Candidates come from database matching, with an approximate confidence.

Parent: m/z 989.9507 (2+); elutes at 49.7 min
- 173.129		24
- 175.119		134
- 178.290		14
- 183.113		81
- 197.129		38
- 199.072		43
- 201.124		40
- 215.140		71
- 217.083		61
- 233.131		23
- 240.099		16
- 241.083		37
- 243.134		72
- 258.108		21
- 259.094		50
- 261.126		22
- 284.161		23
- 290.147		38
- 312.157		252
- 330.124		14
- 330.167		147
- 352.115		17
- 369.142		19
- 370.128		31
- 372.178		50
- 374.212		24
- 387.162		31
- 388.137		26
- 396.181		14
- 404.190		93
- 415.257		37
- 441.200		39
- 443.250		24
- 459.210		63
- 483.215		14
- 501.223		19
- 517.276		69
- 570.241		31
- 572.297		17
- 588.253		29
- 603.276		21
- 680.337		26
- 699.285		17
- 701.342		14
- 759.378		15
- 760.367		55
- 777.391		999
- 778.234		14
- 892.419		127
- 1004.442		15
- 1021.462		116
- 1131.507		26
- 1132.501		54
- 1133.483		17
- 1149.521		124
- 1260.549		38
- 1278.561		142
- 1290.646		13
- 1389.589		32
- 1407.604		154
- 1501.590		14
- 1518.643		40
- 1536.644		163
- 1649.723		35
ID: ISEIEEEQEDPYLNDR
Certainty: almost certain
Other candidates: -
Mods: none | Molecular formula: C83H127N21O35 | Calculated monoisotopic mass: 1977.8803 Da | Precursor mass error: +3.3 ppm | Cleavages seen: 14 of 15 | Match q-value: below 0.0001 | Organism: Zalophus californianus | Precursor neutral mass: 1977.887 Da | Order not fixed by the main ion series: I1-S2
Peak assignments: 173.129 a2, 175.119 y1, 183.113 b2-H2O, 199.072 internal SE-H2O, 201.124 b2, 215.140 internal EI-CO, 217.083 internal SE, 233.131 internal PY-CO, 240.099 internal EQ-H2O, 241.083 internal EE-H2O, 243.134 internal EI, 258.108 internal EQ, 259.094 internal EE, 261.126 internal PY, 290.147 y2, 312.157 b3-H2O, 330.167 b3, 370.128 internal EEE-H2O, 372.178 internal EIE, 374.212 internal PYL, 387.162 y3-NH3, 388.137 internal EEE, 404.190 y3, 415.257 a4, 443.250 b4, 459.210 internal SEIE, 501.223 internal EIEE, 517.276 y4, 572.297 b5, 603.276 internal PYLND, 680.337 y5, 701.342 b6, 759.378 y6-H2O, 760.367 y6-NH3, 777.391 y6, 892.419 y7, 1004.442 y8-NH3, 1021.462 y8, 1131.507 y9-H2O, 1132.501 y9-NH3, 1149.521 y9, 1260.549 y10-H2O, 1278.561 y10, 1389.589 y11-H2O, 1407.604 y11, 1518.643 y12-H2O, 1536.644 y12, 1649.723 y13

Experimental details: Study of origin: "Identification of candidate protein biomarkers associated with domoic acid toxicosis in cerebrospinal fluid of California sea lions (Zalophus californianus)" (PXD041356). This one is from Zalophus californianus. Sample details: material: cerebrospinal fluid; setting: stranded animals in rehabilitation, collected post-mortem. Enzyme used for proteolysis: trypsin. The experiment used Orbitrap Fusion Lumos as its mass spectrometer.